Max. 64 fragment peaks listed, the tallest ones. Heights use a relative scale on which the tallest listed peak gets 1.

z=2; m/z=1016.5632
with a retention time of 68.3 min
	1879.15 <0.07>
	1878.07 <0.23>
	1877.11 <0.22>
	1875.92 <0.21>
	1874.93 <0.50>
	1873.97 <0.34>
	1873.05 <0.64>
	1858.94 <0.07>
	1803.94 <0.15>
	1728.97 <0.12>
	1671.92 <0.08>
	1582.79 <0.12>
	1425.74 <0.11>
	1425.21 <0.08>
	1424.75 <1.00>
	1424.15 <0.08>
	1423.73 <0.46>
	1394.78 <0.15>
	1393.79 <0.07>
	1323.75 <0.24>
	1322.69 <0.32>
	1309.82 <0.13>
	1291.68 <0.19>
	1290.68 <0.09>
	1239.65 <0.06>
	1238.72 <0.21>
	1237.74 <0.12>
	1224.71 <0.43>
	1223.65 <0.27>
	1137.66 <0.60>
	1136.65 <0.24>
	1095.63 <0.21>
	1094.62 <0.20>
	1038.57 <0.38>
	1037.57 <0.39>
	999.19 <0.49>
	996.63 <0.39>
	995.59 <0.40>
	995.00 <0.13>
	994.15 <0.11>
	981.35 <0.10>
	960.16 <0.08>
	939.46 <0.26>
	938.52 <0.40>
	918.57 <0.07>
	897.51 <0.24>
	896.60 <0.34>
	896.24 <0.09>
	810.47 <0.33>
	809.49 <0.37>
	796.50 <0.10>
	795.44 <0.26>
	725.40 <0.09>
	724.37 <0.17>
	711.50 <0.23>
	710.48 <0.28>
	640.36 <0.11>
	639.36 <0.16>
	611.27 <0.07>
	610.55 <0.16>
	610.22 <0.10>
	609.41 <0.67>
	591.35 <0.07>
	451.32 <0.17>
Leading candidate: [TMTpro]-GGGYAVEVVTADGTK[TMTpro] (prob. 99%)
Mass error: -0.7 ppm
Explained intensity: 43%
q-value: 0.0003
From protein: Peptidoglycan binding domain 1 (KY5_7458, A0A291QLT2)
Protein's organism: Streptomyces formicae
Identified fragments:
	1879.15 <0.07> = unknown
	1878.07 <0.23> = unknown
	1877.11 <0.22> = unknown
	1875.92 <0.21> = unknown
	1874.93 <0.50> = unknown
	1873.97 <0.34> = unknown
	1873.05 <0.64> = unknown
	1858.94 <0.07> = unknown
	1803.94 <0.15> = unknown
	1728.97 <0.12> = unknown
	1671.92 <0.08> = unknown
	1582.79 <0.12> = unknown
	1425.74 <0.11> = unknown
	1425.21 <0.08> = unknown
	1424.75 <1.00> = unknown
	1424.15 <0.08> = unknown
	1423.73 <0.46> = b12+
	1394.78 <0.15> = unknown
	1393.79 <0.07> = y11+
	1323.75 <0.24> = y10+ 13C
	1322.69 <0.32> = y10+
	1309.82 <0.13> = unknown
	1291.68 <0.19> = unknown
	1290.68 <0.09> = b11-H2O+
	1239.65 <0.06> = unknown
	1238.72 <0.21> = unknown
	1237.74 <0.12> = b10+
	1224.71 <0.43> = unknown
	1223.65 <0.27> = y9+
	1137.66 <0.60> = unknown
	1136.65 <0.24> = b9+
	1095.63 <0.21> = unknown
	1094.62 <0.20> = y8+
	1038.57 <0.38> = unknown
	1037.57 <0.39> = b8+
	999.19 <0.49> = unknown
	996.63 <0.39> = unknown
	995.59 <0.40> = y7+
	995.00 <0.13> = unknown
	994.15 <0.11> = unknown
	981.35 <0.10> = unknown
	960.16 <0.08> = unknown
	939.46 <0.26> = b7+ 13C
	938.52 <0.40> = b7+
	918.57 <0.07> = unknown
	897.51 <0.24> = y6+ 13C
	896.60 <0.34> = y6+
	896.24 <0.09> = unknown
	810.47 <0.33> = unknown
	809.49 <0.37> = b6+
	796.50 <0.10> = y5+ 13C
	795.44 <0.26> = y5+
	725.40 <0.09> = y4+ 13C
	724.37 <0.17> = y4+
	711.50 <0.23> = unknown
	710.48 <0.28> = b5+
	640.36 <0.11> = unknown
	639.36 <0.16> = b4+
	611.27 <0.07> = unknown
	610.55 <0.16> = unknown
	610.22 <0.10> = y3+ 13C
	609.41 <0.67> = y3+
	591.35 <0.07> = y3-H2O+
	451.32 <0.17> = y1+

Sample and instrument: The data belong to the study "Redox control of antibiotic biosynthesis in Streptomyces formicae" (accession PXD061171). The sample comes from Streptomyces formicae. Conditions of this sample: material: whole-cell biomass; medium: SFM agar; time: 5 days growth. Protease for the digest: trypsin. Fragment spectra were generated by CID and measured on Orbitrap Eclipse. The fragment scans are low resolution (about ±0.5 m/z).